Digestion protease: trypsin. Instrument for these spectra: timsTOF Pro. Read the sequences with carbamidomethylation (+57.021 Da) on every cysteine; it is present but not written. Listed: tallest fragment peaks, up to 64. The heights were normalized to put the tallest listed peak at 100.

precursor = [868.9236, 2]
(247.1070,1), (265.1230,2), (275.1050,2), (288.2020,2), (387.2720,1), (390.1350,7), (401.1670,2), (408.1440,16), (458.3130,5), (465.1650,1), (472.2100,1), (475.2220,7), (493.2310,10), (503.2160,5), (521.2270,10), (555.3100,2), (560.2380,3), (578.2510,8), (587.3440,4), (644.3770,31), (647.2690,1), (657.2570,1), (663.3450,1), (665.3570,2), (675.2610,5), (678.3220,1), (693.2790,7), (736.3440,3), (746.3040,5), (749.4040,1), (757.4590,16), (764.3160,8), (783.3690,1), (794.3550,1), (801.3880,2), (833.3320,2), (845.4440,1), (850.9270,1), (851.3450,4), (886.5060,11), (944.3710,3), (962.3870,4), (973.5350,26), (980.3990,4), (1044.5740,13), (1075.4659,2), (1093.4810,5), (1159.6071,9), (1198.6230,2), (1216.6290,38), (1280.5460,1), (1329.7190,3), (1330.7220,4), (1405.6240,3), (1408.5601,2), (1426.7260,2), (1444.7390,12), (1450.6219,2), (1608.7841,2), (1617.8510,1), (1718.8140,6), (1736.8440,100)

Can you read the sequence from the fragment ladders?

Precursor neutral mass is 1735.833 Da (m/z 868.9236, charge state 2+).

y series | from C-terminus | start H2O + H+ (19.018):
y2 288.2020: +269.1842 = tentatively L/I + R, order unknown
y3 387.2720: +99.0700 = V
y4 458.3130: +71.0410 = A
y ion 644.3770: +186.0640 = tentatively W, or A + D, or E + G, order unknown
y ion 757.4590: +113.0820 = L/I
y ion 886.5060: +129.0470 = E
y ion 973.5350: +87.0290 = S
y ion 1044.5740: +71.0390 = A
y ion 1159.6071: +115.0331 = D
y ion 1216.6290: +57.0219 = G
y ion 1329.7190: +113.0900 = L/I
y ion 1444.7390: +115.0200 = D
Going from the last y ion to the whole peptide (MH+): 292.10 = tentatively E + Y, order unknown

b series | from N-terminus | start H+ (1.007):
b ion 408.1440: +407.1367 = an unassigned stretch
b ion 521.2270: +113.0830 = L/I
b ion 578.2510: +57.0240 = G
b ion 693.2790: +115.0280 = D
b ion 764.3160: +71.0370 = A
b ion 851.3450: +87.0290 = S
b ion 980.3990: +129.0540 = E
b ion 1093.4810: +113.0820 = L/I

That gives [292.10]DLGDASEL[186.0640]AV[269.1842]; these steps do not settle the rest. L stands for leucine or isoleucine, which have the same mass.

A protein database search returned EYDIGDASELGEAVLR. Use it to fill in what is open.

The gap of 292.10 is EY, calculated 292.106.
The gap of 186.0640 is GE, calculated 186.064.
The gap of 269.1842 is LR, calculated 269.185.
Calculated mass 1735.826 Da; observed 1735.833 Da.

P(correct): 99%
Fragment annotation: y2 +LR at 288.2020, y3 +V at 387.2720, y4 +A at 458.3130, y6 +GE at 644.3770, y7 +L at 757.4590, y8 +E at 886.5060, y9 +S at 973.5350, y10 +A at 1044.5740, y11 +D at 1159.6071, y12 +G at 1216.6290, y13 +I at 1329.7190, y13++ at 665.3570, y14 +D at 1444.7390, b3 +EYD at 408.1440, b4 +I at 521.2270, b5 +G at 578.2510, b6 +D at 693.2790, b7 +A at 764.3160, b8 +S at 851.3450, b9 +E at 980.3990, b10 +L at 1093.4810, y12-H2O at 1198.6230, y14-H2O at 1426.7260, b2-H2O at 275.1050, b3-H2O at 390.1350, b4-H2O at 503.2160, b5-H2O at 560.2380, b6-H2O at 675.2610, b7-H2O at 746.3040, b8-H2O at 833.3320, b9-H2O at 962.3870, b10-H2O at 1075.4659, a2 at 265.1230, a4 at 493.2310, p at 1736.8440, int DIGD at 401.1670, y13 isotope at 1330.7220